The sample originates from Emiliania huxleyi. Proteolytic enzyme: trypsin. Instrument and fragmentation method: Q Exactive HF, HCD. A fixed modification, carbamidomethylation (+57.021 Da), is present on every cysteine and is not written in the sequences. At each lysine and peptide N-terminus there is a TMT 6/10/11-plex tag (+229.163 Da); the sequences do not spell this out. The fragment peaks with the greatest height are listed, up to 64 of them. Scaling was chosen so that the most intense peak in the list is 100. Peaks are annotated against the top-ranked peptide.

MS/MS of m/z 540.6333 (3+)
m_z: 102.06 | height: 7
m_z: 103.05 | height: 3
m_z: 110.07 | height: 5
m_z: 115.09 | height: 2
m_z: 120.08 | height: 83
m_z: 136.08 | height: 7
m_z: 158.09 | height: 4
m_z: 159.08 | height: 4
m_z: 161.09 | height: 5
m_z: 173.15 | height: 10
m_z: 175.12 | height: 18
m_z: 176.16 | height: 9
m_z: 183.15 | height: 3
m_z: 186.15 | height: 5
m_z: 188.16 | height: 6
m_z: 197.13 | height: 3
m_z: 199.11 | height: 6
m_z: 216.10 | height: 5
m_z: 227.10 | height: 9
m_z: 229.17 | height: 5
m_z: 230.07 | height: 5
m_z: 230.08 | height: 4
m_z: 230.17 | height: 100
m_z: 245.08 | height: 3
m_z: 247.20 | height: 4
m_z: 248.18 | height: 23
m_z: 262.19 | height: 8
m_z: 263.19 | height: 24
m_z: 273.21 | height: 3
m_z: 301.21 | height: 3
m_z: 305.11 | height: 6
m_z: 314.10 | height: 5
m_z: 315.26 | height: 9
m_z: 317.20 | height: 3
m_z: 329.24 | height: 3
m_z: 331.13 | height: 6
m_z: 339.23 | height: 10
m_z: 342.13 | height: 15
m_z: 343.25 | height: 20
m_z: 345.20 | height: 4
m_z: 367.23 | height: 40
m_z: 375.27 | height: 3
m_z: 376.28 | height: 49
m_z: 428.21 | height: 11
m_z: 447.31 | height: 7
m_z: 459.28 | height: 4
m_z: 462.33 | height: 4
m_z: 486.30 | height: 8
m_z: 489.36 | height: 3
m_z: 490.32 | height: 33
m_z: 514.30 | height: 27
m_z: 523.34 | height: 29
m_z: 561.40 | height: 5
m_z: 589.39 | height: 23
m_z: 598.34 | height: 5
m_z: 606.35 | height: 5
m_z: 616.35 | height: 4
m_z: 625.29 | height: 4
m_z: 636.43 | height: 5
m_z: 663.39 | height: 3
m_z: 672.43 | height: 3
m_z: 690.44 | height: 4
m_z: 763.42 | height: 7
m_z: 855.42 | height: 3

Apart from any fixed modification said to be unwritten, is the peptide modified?
No reportable modification.

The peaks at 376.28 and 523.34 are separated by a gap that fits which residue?
The distance between the peaks is 147.06, which fits the residue mass of phenylalanine (F), 147.07.

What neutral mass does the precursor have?
First m/z − 1.00728, then × 3: 1618.878 Da.

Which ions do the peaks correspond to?
- y1, 376.28
- y2, 523.34
- y3, 636.43
- b1, 367.23
- b2, 514.30
- b5, 855.42
- b5^2+, 428.21
- a1, 339.23
- a2, 486.30
- internal PED, 342.13
- E immonium, 102.06
- H immonium, 110.07
- F immonium, 120.08
- cleaved tag, 230.17

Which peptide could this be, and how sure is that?
1. HFPEDELFK (confidence 99%)

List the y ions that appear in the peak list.
y1, y2 and y3.

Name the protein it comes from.
Citrate synthase (EMIHUDRAFT_467883, R1FBN4), residues 354 to 362.

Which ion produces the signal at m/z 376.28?
The signal at m/z 376.28 corresponds to y1, namely the last residue (K), charge 1+.